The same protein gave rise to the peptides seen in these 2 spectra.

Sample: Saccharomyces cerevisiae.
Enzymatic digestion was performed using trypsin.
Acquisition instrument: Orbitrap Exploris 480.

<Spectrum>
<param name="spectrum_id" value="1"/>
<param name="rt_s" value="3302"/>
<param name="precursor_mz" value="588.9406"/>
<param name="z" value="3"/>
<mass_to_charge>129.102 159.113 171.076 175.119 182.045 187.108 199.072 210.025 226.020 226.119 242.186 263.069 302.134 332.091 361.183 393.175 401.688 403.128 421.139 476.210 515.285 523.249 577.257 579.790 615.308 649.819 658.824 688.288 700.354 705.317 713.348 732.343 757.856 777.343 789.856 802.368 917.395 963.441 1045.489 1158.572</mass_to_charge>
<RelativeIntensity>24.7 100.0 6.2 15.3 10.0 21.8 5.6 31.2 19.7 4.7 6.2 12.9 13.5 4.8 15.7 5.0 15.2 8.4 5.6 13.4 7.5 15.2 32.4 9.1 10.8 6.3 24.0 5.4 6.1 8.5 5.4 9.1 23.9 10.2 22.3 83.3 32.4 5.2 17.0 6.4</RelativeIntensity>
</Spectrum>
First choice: SVDM(+15.99)SALKDPQTDADR
Certainty: 99%
Other possibilities: -
Peak identities:
- 175.119: y1
- 361.183: y3
- 476.210: y4
- 577.257: y5
- 705.317: y6
- 802.368: y7
- 401.688: y7²⁺
- 917.395: y8
- 1045.489: y9
- 523.249: y9²⁺
- 1158.572: y10
- 579.790: y10²⁺
- 615.308: y11²⁺
- 658.824: y12²⁺
- 732.343: y13²⁺
- 789.856: y14²⁺
- 187.108: b2
- 302.134: b3
- 963.441: b9
- 688.288: y6-NH3
- 393.175: y7-NH3²⁺
- 649.819: y12-H2O²⁺
- 757.856: y14-CH4SO²⁺
- 159.113: a2
- 226.119: internal-PQ
- 242.186: internal-LK
- 263.069: internal-DM(+15.99)
- 421.139: internal-DM(+15.99)SA

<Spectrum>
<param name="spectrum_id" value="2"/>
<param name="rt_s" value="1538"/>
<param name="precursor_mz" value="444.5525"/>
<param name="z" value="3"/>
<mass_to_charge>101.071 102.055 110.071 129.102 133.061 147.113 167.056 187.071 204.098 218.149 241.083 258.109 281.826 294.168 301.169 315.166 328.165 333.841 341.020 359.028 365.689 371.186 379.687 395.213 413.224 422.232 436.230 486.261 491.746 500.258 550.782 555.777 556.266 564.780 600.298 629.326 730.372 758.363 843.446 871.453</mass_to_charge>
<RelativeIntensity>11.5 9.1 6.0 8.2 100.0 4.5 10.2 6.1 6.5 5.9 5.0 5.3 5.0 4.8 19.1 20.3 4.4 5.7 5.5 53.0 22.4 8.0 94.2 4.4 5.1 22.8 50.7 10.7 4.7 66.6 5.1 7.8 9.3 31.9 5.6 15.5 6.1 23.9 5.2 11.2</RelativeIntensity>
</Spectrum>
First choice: HRTPHEIQEAN
Certainty: 99%
Other possibilities: -
Peak identities:
- 133.061: y1
- 204.098: y2
- 294.168: b2
- 395.213: b3
- 629.326: b5
- 315.166: b5²⁺
- 758.363: b6
- 379.687: b6²⁺
- 871.453: b7
- 436.230: b7²⁺
- 500.258: b8²⁺
- 564.780: b9²⁺
- 600.298: b10²⁺
- 187.071: y2-NH3
- 556.266: y5-H2O
- 491.746: b8-NH3²⁺
- 555.777: b9-H2O²⁺
- 730.372: a6
- 258.109: internal-QE
- 101.071: imm(Q)
- 102.055: imm(E)
- 110.071: imm(H)

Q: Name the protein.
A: Cytochrome b-c1 complex subunit Rieske, mitochondrial (RIP1, P08067).

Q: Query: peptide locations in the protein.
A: HRTPHEIQEAN (120-130), SVDMSALKDPQTDADR (131-146).

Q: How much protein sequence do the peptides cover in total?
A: Sequence coverage is 13% (27 of 215 residues).